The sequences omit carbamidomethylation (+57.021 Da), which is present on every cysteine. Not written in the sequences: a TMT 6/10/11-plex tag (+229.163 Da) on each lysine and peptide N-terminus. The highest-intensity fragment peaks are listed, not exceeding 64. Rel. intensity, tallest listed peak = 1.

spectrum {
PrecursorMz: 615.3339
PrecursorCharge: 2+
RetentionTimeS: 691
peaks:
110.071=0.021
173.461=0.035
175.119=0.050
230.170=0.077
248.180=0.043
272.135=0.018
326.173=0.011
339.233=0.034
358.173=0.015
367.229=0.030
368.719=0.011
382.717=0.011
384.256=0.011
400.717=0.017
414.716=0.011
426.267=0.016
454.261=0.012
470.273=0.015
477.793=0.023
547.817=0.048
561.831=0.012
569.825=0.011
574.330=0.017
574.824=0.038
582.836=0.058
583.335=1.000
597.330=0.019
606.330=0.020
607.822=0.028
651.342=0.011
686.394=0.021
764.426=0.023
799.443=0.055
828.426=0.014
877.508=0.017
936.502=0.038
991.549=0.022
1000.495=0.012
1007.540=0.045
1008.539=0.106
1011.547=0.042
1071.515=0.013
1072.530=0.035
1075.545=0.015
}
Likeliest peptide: HSM[+15.9949]NILNR (confidence 90%)
Mods: oxidation on M3; Precursor error: -1.4 ppm; Observed mass: 1228.653 Da
Peak assignments: {"583.335": "p-CH4SO++", "230.170": "whole tag", "799.443": "y7-CH4SO+", "175.119": "y1+", "339.233": "a1+", "367.229": "b1+", "764.426": "b5-CH4SO+", "991.549": "b7-CH4SO+", "110.071": "imm H", "606.330": "p-H2O++", "272.135": "y2-NH3+", "877.508": "b6-CH4SO+", "426.267": "a2+", "358.173": "b4++", "828.426": "b5+", "454.261": "b2+", "651.342": "b4-CH4SO+", "414.716": "b5++"}

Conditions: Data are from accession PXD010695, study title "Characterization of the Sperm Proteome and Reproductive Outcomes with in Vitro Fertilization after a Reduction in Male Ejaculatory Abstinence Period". Taxon: Homo sapiens. The study asks why semen from a short ejaculatory abstinence gives better sperm quality and IVF outcomes. Normal men gave a semen sample after 3–7 days of abstinence and a second one after 1–3 hours, and sperm proteomes and protein lysine modifications were compared between the two abstinence periods. Recorded for this sample: material: sperm from semen; clinical group: normal. The digestion used trypsin. Instrument = Orbitrap Fusion; fragmentation = HCD.